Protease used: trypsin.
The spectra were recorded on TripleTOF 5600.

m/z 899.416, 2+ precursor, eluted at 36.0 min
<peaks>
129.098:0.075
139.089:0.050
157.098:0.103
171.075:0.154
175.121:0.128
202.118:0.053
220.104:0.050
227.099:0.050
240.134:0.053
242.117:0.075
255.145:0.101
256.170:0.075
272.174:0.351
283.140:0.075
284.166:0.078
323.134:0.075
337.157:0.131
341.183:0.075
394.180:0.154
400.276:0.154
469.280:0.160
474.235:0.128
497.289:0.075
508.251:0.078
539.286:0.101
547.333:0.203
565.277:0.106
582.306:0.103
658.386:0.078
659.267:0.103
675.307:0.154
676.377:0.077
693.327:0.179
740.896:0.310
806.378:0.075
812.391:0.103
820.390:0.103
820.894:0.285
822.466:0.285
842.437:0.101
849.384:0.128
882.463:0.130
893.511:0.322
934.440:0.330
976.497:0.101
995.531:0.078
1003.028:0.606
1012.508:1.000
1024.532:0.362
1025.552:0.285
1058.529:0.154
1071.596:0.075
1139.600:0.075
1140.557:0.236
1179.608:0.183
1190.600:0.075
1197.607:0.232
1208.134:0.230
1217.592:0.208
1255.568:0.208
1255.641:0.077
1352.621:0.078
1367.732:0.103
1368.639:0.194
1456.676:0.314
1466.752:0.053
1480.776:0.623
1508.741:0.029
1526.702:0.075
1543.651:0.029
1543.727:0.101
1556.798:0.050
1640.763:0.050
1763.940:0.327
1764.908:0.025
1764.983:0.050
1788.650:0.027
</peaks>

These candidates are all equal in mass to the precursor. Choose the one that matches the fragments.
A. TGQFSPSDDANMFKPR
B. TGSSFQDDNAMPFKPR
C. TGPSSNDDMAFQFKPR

Final answer: C, TGPSSNDDMAFQFKPR.

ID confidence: 99%
Fragment annotation: 175.121 (y(1)+), 255.145 (y(2)-NH3+), 272.174 (y(2)+), 400.276 (y(3)+), 547.333 (y(4)+), 659.267 (b(7)+), 820.390 (y(14)++), 822.466 (y(6)+), 893.511 (y(7)+), 1024.532 (y(8)+), 1368.639 (y(11)+)